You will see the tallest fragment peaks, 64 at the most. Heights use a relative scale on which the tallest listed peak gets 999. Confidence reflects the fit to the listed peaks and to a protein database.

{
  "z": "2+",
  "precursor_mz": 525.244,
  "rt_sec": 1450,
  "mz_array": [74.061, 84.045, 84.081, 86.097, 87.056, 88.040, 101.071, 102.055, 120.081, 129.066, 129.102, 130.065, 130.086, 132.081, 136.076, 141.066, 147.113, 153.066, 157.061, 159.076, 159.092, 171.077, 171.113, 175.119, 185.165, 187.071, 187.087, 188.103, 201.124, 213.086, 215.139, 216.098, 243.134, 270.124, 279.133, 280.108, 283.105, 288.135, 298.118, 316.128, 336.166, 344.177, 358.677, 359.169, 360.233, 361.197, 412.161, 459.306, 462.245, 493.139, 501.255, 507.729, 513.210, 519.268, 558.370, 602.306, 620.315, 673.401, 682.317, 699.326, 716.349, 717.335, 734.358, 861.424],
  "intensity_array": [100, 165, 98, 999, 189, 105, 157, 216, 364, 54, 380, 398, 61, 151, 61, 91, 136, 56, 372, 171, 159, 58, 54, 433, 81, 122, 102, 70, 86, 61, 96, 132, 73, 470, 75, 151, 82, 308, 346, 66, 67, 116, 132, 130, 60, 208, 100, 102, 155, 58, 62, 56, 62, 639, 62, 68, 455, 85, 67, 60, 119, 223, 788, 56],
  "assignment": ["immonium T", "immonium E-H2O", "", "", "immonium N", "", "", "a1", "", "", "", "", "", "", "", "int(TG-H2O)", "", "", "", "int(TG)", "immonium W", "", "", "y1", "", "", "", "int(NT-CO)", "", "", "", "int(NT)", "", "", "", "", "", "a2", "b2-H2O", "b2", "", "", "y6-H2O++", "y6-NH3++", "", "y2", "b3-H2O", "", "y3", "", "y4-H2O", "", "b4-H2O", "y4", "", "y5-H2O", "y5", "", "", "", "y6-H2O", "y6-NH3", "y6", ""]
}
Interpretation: EWNTGTWR [99%]
PTMs: none
Elemental formula: C47H64N14O14
Observed mass: 1048.473 Da
Residues whose order the peaks leave open: E1-W2

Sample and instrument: The sample was prepared from Homo sapiens. Experimental condition: run type: fraction series; strain: Hep3B; material: cells; health: hepatocellular carcinoma; method: Q Exactive, data-dependent LC-MS/MS; fraction: fraction 3. Fragmentation mode: HCD.